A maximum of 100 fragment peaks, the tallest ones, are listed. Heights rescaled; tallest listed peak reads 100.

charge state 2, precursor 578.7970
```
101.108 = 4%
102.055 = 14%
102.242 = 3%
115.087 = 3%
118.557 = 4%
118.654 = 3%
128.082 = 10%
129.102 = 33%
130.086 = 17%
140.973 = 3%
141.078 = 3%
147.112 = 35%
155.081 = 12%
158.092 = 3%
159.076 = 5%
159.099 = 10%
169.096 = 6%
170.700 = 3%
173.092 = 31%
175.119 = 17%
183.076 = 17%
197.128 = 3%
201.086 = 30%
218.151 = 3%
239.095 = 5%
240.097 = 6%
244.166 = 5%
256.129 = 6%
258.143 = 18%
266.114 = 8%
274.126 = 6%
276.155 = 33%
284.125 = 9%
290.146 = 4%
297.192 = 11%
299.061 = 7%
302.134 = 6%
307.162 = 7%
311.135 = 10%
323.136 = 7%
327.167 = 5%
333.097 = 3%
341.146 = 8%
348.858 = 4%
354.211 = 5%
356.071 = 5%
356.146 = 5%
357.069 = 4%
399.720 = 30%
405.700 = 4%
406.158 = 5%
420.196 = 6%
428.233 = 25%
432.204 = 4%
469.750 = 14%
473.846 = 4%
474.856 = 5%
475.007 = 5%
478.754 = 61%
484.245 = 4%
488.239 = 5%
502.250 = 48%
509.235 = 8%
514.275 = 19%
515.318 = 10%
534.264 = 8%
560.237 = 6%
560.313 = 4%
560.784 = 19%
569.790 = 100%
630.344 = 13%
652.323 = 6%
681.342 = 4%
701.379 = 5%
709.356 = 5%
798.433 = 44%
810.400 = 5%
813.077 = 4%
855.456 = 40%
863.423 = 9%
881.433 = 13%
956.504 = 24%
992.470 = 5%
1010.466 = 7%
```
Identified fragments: 101.11 -> Imm-K | 102.06 -> a1 | 129.10 -> y1-H2O | 130.09 -> y1-NH3 | 147.11 -> y1 | 155.08 -> internal-GP | 159.08 -> internal-TG | 169.10 -> internal-PA | 173.09 -> a2 | 183.08 -> b2-H2O | 201.09 -> b2 | 256.13 -> internal-TGP | 258.14 -> y2-H2O | 276.16 -> y2 | 284.13 -> b3-H2O | 297.19 -> internal-PAK | 302.13 -> b3 | 307.16 -> y5-NH3++ | 327.17 -> internal-ATGP | 341.15 -> b4-H2O | 354.21 -> internal-GPAK | 356.15 -> internal-PEE | 399.72 -> y7++ | 428.23 -> y8++ | 469.75 -> y9-H2O++ | 478.75 -> y9++ | 502.25 -> y4 | 509.24 -> b6-H2O | 514.28 -> y10++ | 569.79 -> precursor-H2O++ | 630.34 -> y5 | 701.38 -> y6 | 798.43 -> y7 | 855.46 -> y8 | 863.42 -> b9-H2O | 881.43 -> b9 | 956.50 -> y9 | 992.47 -> b10-H2O
Shortlist: {"EATGPAKPEEK": "confident, 99%"}
Mods: none | Intensity explained: 74% | Organism: Marchantia polymorpha | Measured neutral mass: 1155.579 Da | Order not fixed by the main ion series: P8-E9

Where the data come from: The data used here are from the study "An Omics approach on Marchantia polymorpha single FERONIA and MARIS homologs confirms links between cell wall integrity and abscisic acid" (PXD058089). Origin (species): Marchantia polymorpha. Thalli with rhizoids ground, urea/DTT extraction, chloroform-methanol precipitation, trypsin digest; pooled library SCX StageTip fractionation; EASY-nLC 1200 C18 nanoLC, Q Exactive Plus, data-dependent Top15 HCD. Sample conditions: run type: fraction series; material: thallus with rhizoids; pooled conditions: Tak-1, Tak-2, Mpfer-1, Mpmri-1; extract: strong cation exchange fractionation; fraction: SCX fraction 5. Proteins were proteolysed with trypsin. The instrument was Q Exactive Plus, and the fragmentation method was HCD.